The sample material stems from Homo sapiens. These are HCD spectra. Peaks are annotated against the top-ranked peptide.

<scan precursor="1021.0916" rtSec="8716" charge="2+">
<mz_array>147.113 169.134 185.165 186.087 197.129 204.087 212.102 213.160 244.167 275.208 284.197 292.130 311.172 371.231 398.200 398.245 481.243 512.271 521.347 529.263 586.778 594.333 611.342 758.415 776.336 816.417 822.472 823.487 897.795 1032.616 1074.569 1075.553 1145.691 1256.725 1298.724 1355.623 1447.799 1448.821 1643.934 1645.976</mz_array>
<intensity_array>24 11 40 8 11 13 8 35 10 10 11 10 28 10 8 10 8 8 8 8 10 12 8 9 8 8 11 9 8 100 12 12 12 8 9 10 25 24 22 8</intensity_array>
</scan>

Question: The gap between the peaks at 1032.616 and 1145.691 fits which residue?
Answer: The match is leucine or isoleucine (L/I): gap 113.075, residue mass 113.084.

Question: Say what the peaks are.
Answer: 147.11 = y1+ +K, 275.21 = y2+ +K, 521.35 = y4+ +VF, 822.47 = y7+ +TAE, 1032.62 = y9+ +PI, 1145.69 = y10+ +I, 1447.80 = y13+ +NST, 1643.93 = y15+ +PV, 213.16 = b2+ +VI, 284.20 = b3+ +A, 398.25 = b4+ +N, 185.17 = a2+, 169.13 = int PV-CO, 186.09 = int AN, 197.13 = int PV, 212.10 = int NP, 311.17 = int NPV, 512.27 = int PITAE, 611.34 = int PITAEV

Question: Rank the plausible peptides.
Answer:
1) VIANPVNSTIPITAEVFKK - 0.99

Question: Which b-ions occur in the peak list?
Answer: b2, b3 and b4.

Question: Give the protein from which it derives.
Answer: Malate dehydrogenase, mitochondrial (MDH2, P40926), residues 139 to 157.

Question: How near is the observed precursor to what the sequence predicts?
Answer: Referenced to the computed m/z of 1021.0882, the error is +3.3 ppm.

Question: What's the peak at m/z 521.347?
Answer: m/z 521.347 represents y4+, namely the last 4 residues (VFKK), charge 1+.